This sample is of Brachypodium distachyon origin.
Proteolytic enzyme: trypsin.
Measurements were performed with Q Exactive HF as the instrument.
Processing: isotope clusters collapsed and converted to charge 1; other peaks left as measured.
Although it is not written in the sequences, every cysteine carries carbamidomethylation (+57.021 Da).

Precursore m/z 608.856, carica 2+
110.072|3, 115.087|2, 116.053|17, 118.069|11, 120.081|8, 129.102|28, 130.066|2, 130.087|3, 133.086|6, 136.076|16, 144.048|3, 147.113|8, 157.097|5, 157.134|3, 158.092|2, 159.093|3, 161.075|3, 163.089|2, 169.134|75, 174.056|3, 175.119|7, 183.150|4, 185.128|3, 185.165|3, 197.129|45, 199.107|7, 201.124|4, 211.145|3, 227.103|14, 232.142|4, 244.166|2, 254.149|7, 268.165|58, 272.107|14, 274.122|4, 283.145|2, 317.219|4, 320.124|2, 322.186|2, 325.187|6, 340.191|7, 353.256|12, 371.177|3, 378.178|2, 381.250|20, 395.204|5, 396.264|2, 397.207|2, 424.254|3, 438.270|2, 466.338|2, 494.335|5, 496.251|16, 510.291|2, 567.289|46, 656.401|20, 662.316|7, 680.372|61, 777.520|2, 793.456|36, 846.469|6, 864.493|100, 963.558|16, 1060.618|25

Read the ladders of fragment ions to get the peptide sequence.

The 2+ precursor at m/z 608.856 corresponds to a neutral mass of 1215.697 Da.

Beginning at water plus a proton (19.018), read the y ions from the C-terminus:
y1 175.119: +156.101 = R
y2 232.142: +57.023 = G
y3 395.204: +163.062 = Y
y4 496.251: +101.047 = T
y5 567.289: +71.038 = A
y6 680.372: +113.083 = L/I
y7 793.456: +113.084 = L/I
y8 864.493: +71.037 = A
y9 963.558: +99.065 = V
y10 1060.618: +97.060 = P
MH+ minus the last y ion: 156.09 = a gap that may be R, or G + V (this step gives no order)

b ladder, read from the N-terminal end, beginning with a proton (1.007):
b(n) 157.097: +156.090 = a gap that may be R, or G + V (this step gives no order)
b(n) 254.149: +97.052 = P
b(n) 424.254: +170.105 = a gap that may be A + V, or G + L/I (this step gives no order)

What the steps support is {156.090}PVALLATYGR; they leave the rest open. L stands for leucine or isoleucine, which have the same mass.

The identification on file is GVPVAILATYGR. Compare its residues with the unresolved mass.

- GV: calculated 156.090, observed 156.090
Peptide mass: 1215.698 Da (calculated).

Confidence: 99%
What each peak is: a(2) (129.10) | immonium Y (136.08) | b(2) (157.10) | int. AI-28 (157.13) | y(1)-17 (158.09) | int. VP-28 (169.13) | y(1) (175.12) | int. AI (185.13) | int. VP (197.13) | y(2) (232.14) | b(3) (254.15) | int. PVA (268.17) | y(3)-17 (378.18) | int. PVAI (381.25) | y(3) (395.20) | a(5) (396.26) | b(5) (424.25) | int. PVAIL (494.34) | y(4) (496.25) | y(5) (567.29) | y(6) (680.37) | y(7) (793.46) | y(8) (864.49) | y(9) (963.56) | y(10) (1060.62)